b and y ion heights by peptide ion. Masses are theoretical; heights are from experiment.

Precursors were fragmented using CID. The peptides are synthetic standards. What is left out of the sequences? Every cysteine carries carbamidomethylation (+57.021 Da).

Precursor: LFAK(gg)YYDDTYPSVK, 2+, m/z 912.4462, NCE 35
261.160 , 2 <b2>
332.197 , 2 <b3>
333.213 , 4 <y3>
430.266 , 65 <y4>
565.761 , 1 <b8 2+>
574.335 , 30 <b4>
593.329 , 17 <y5>
694.377 , 22 <y6>
737.398 , 38 <b5>
746.851 , 30 <y11 2+>
782.370 , 55 <y12 2+>
789.859 , 2 <b12 2+>
809.404 , 26 <y7>
839.393 , 4 <b13 2+>
855.904 , 29 <y13 2+>
900.461 , 15 <b6>
924.431 , 31 <y8>
1015.488 , 14 <b7>
1087.494 , 73 <y9>
1130.515 , 12 <b8>
1231.563 , 10 <b9>
1250.558 , 100 <y10>
1394.626 , 56 <b10>
1491.679 , 2 <b11>
1492.695 , 9 <y11>
1563.733 , 7 <y12>
1578.711 , 2 <b12>
1677.780 , 8 <b13>

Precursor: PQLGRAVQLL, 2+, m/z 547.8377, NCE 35
226.119 , 22 <b2>
245.186 , 9 <y2>
339.203 , 8 <b3>
361.719 , 4 <b7 2+>
373.245 , 5 <y3>
425.748 , 83 <b8 2+>
435.282 , 1 <y8 2+>
472.313 , 1 <y4>
482.290 , 100 <b9 2+>
499.311 , 3 <y9 2+>
552.325 , 4 <b5>
623.362 , 4 <b6>
722.431 , 27 <b7>
756.473 , 19 <y7>
850.489 , 27 <b8>
869.557 , 40 <y8>
963.573 , 4 <b9>
997.615 , 3 <y9>

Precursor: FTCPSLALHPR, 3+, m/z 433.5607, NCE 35
249.123 , 19 <b2>
261.661 , 3 <y4 2+>
272.172 , 7 <y2>
297.180 , 2 <y5 2+>
397.238 , 4 <y7 2+>
409.231 , 13 <y3>
445.764 , 57 <y8 2+>
514.255 , 3 <b9 2+>
522.315 , 5 <y4>
525.779 , 100 <y9 2+>
576.303 , 29 <y10 2+>
593.352 , 5 <y5>
706.323 , 2 <b6>
777.360 , 2 <b7>
890.521 , 1 <y8>

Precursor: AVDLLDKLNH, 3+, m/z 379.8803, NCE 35
171.113 , 7 <b2>
370.208 , 2 <y6 2+>
426.751 , 3 <y7 2+>
484.264 , 100 <y8 2+>
533.798 , 6 <y9 2+>

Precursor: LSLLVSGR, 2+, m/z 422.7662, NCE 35
175.119 , 7 <y1>
201.123 , 39 <b2>
232.140 , 24 <y2>
314.207 , 51 <b3>
319.172 , 95 <y3>
322.708 , 37 <y6 2+>
366.224 , 2 <y7 2+>
418.241 , 66 <y4>
427.292 , 19 <b4>
526.360 , 47 <b5>
531.325 , 97 <y5>
613.392 , 11 <b6>
644.409 , 100 <y6>
731.441 , 16 <y7>

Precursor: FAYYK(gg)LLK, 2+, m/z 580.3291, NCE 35
219.113 , 28 <b2>
260.197 , 12 <y2>
373.281 , 14 <y3>
382.176 , 21 <b3>
389.745 , 2 <y5 2+>
450.734 , 2 <b6 2+>
471.276 , 90 <y6 2+>
506.795 , 16 <y7 2+>
545.239 , 11 <b4>
615.419 , 36 <y4>
778.482 , 54 <y5>
787.377 , 14 <b5>
900.461 , 18 <b6>
941.545 , 100 <y6>
1012.583 , 11 <y7>
1013.545 , 51 <b7>

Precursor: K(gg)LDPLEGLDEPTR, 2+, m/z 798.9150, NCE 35
356.229 , 16 <b2>
373.219 , 16 <y3>
471.256 , 47 <b3>
502.262 , 25 <y4>
563.791 , 1 <y10 2+>
568.309 , 2 <b4>
612.809 , 2 <b10 2+>
617.289 , 25 <y5>
621.304 , 2 <y11 2+>
677.846 , 1 <y12 2+>
681.393 , 12 <b5>
711.859 , 1 <b12 2+>
730.373 , 4 <y6>
787.394 , 29 <y7>
810.436 , 12 <b6>
867.457 , 2 <b7>
916.437 , 15 <y8>
980.541 , 10 <b8>
1029.521 , 3 <y9>
1095.568 , 19 <b9>
1126.574 , 100 <y10>
1224.611 , 16 <b10>
1241.601 , 53 <y11>
1354.685 , 2 <y12>
1422.711 , 1 <b12>

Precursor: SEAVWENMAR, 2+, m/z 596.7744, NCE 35
175.119 , 4 <y1>
217.082 , 12 <b2>
246.156 , 3 <y2>
288.119 , 32 <b3>
310.645 , 1 <y5 2+>
377.197 , 4 <y3>
387.187 , 27 <b4>
403.684 , 6 <y6 2+>
453.219 , 2 <y7 2+>
488.737 , 11 <y8 2+>
491.239 , 15 <y4>
553.258 , 6 <y9 2+>
573.267 , 15 <b5>
620.282 , 27 <y5>
702.309 , 10 <b6>
806.361 , 100 <y6>
816.352 , 2 <b7>
905.430 , 17 <y7>
947.393 , 4 <b8>
976.467 , 18 <y8>
1018.430 , 6 <b9>

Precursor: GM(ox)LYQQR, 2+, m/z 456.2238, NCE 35
175.119 , 7 <y1>
205.064 , 41 <b2>
303.178 , 20 <y2>
318.148 , 40 <b3>
354.195 , 6 <y5 2+>
427.713 , 12 <y6 2+>
431.236 , 40 <y3>
481.212 , 17 <b4>
594.299 , 81 <y4>
609.270 , 11 <b5>
707.383 , 100 <y5>
737.329 , 5 <b6>

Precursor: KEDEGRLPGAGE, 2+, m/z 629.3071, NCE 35
205.082 , 5 <y2>
258.145 , 9 <b2>
276.119 , 5 <y3>
333.140 , 2 <y4>
350.193 , 1 <y7 2+>
373.172 , 32 <b3>
414.714 , 2 <b7 2+>
430.193 , 92 <y5>
463.241 , 5 <b8 2+>
491.751 , 12 <b9 2+>
500.738 , 2 <y10 2+>
502.214 , 10 <b4>
527.270 , 53 <b10 2+>
543.277 , 18 <y6>
555.781 , 51 <b11 2+>
559.236 , 2 <b5>
565.260 , 17 <y11 2+>
699.378 , 8 <y7>
715.337 , 18 <b6>
756.400 , 68 <y8>
828.421 , 79 <b7>
885.442 , 91 <y9>
925.474 , 6 <b8>
982.495 , 11 <b9>
1000.469 , 100 <y10>
1053.532 , 7 <b10>
1110.554 , 5 <b11>
1129.512 , 99 <y11>

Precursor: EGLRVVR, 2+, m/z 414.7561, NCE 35
175.119 , 12 <y1>
187.071 , 2 <b2>
265.182 , 2 <y4 2+>
274.187 , 8 <y2>
321.724 , 2 <y5 2+>
350.235 , 100 <y6 2+>
373.256 , 11 <y3>
456.257 , 5 <b4>
555.325 , 2 <b5>
654.393 , 14 <b6>